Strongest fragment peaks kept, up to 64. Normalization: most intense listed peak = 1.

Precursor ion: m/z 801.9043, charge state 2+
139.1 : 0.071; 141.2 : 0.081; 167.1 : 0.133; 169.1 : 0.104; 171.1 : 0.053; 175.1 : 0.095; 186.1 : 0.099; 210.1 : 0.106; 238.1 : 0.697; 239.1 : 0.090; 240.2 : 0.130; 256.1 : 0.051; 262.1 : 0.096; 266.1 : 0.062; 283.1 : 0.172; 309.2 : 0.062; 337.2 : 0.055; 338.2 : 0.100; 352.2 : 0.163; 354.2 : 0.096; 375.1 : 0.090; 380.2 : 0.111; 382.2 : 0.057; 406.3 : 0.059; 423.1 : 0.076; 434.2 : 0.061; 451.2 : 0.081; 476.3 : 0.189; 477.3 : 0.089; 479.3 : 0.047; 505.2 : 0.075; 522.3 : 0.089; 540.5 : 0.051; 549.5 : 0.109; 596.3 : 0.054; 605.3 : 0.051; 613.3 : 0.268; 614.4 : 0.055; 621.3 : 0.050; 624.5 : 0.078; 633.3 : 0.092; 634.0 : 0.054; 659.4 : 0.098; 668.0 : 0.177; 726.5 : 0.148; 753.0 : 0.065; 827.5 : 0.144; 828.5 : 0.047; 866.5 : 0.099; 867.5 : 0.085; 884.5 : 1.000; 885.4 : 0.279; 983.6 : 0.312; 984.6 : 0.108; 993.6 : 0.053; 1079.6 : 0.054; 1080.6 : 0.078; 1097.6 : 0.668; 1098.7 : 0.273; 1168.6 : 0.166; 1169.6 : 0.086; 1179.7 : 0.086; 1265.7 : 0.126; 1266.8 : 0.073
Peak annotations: y1 +R (175.1); y2 +S (262.1); y3 +L (375.1); y4 +T (476.3); y5 +H (613.3); y6 +L (726.5); y7 +T (827.5); y8 +G (884.5); y9 +V (983.6); y10 +N (1097.6); y10 2+ (549.5); y11 +A (1168.6); y12 +P (1265.7); y12 2+ (633.3); b2 +VA (171.1); b3 +S[Phospho] (338.2); y5-NH3 (596.3); y8-H2O (866.5); y10-H2O (1079.6); y10-NH3 (1080.6); y10-H2O 2+ (540.5); y12-H2O 2+ (624.5); y13-H3PO4 2+ (668.0); b3-H3PO4 (240.2); b4-H3PO4 (337.2); b6-H3PO4 (522.3); b7-H3PO4 (621.3); y5 iso1 (614.4); y7 iso1 (828.5); y8 iso1 (885.4); y9 iso1 (984.6); y10 iso1 (1098.7); y11 iso1 (1169.6); y12 iso1 (1266.8)
Hits: {"VAS[Phospho]PANVGTLHTLSR": "99%"}
Modified residues: phosphorylation on S3
Molecular formula: C65H112N21O24P
Calculated monoisotopic mass: 1601.7927 Da
Explained intensity: 64%
Backbone bonds with an ion: 13 of 14
Protein: Guanine nucleotide exchange protein SMCR8 (Smcr8, Q3UMB5)
Taxon: Mus musculus
Order not shown by the fragments: V1-A2

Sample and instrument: The sample originates from Mus musculus. MS used: Orbitrap Fusion Lumos. Fragment masses are of low resolution, good to about 0.5 m/z.